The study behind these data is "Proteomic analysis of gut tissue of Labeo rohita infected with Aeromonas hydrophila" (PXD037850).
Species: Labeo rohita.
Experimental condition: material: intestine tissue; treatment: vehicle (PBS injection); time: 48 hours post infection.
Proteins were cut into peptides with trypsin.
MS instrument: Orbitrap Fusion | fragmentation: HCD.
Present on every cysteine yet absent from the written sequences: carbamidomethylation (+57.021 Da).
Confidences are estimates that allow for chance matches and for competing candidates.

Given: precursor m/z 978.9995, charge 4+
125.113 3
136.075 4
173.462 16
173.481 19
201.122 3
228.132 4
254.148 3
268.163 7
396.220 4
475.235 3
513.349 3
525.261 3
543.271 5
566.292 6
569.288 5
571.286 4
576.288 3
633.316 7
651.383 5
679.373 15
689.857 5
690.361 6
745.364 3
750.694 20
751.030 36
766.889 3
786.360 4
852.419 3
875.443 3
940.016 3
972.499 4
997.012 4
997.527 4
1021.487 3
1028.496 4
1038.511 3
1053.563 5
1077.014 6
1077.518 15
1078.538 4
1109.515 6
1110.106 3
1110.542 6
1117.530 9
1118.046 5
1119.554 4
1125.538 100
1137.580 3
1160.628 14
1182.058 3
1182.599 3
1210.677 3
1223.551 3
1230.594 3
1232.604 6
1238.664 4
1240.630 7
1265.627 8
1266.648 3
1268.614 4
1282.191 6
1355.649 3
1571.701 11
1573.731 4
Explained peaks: {"y4": 475.235, "y5": 576.288, "y7": 852.419, "y9": 1109.515, "y10": 1223.551, "y13": 1571.701, "y13²⁺": 786.360, "y18²⁺": 1028.496, "y19²⁺": 1077.014, "y20²⁺": 1125.538, "y20³⁺": 750.694, "y22²⁺": 1232.604, "b2": 201.122, "b9": 875.443, "b10": 1038.511, "b11": 1137.580, "b12": 1265.627, "b6-H2O": 543.271, "b10-NH3": 1021.487, "b11-H2O": 1119.554, "int. LN": 228.132, "int. PPSGQV": 566.292, "immonium Y": 136.075, "y20³⁺+i": 751.030}
First choice: LSTSATLNSYVQLATLPPSGQVLPHNNPCYITGWGR, good
Calculated monoisotopic mass: 3911.9629 Da; Precursor error: +1.5 ppm; Share of listed intensity explained: 52%; Bond coverage: 15 of 35; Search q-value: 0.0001; Neutral mass: 3911.969 Da; Stretches of unproven order: L1-S2, T3-S9, L13-A14, T15-L16, S19-L23, P24-N26, P28-C29, Y30-I31, G33-R36